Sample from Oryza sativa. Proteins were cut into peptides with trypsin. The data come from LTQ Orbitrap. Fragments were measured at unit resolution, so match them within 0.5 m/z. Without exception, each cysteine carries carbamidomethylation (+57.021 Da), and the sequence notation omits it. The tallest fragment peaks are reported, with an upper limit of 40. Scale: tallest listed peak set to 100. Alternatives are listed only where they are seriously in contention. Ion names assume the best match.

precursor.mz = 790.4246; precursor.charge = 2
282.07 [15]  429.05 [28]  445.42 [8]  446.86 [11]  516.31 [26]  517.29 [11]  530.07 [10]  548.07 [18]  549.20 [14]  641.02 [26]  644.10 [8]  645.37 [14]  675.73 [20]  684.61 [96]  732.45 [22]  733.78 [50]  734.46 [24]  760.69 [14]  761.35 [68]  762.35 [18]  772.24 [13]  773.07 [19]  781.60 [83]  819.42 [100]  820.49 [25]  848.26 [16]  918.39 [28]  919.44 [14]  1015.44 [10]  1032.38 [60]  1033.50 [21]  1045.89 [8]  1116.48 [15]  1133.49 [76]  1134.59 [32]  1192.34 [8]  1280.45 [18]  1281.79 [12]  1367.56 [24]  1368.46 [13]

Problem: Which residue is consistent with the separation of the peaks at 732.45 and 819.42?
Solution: The spacing of 86.97 matches serine (S), whose residue mass is 87.03.

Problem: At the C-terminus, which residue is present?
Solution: The residue is lysine (K).

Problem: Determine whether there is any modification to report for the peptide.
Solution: Yes, it is modified: acetylation on the N-terminus.

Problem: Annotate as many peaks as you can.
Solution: 819.42 (y8), 684.61 (y13++), 781.60 (parent-H2O++), 1133.49 (y11), 761.35 (b7), 1032.38 (y10), 733.78 (y14++), 1134.59 (y11 iso1), 918.39 (y9), 429.05 (b4-H2O), 641.02 (y12++), 516.31 (y5), 820.49 (y8 iso1), 1367.56 (y13), 732.45 (y7), 1033.50 (y10 iso1), 762.35 (b7 iso1), 548.07 (b5), 1280.45 (y12), 848.26 (b8), 282.07 (b3-H2O), 1116.48 (y11-NH3), 645.37 (y6), 919.44 (y9 iso1), 1368.46 (y13 iso1), 446.86 (b4), 517.29 (y5 iso1), 1015.44 (y10-NH3), 530.07 (b5-H2O), 445.42 (y4), 644.10 (b6-H2O), 1192.34 (b12)

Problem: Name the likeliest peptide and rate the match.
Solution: [+42.0106]-AVSFTNVSSEAGLKK, near certain, 99%

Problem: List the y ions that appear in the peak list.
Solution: y4, y5, y6, y7, y8, y9, y10, y11, y12, y13 and y14.

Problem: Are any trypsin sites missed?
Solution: 1 missed, following K14.

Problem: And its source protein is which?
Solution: Elongation factor 1-delta 1 (Os07g0614500, Q40680), residues 2 to 16 (not unique: other genes encoding it, 1).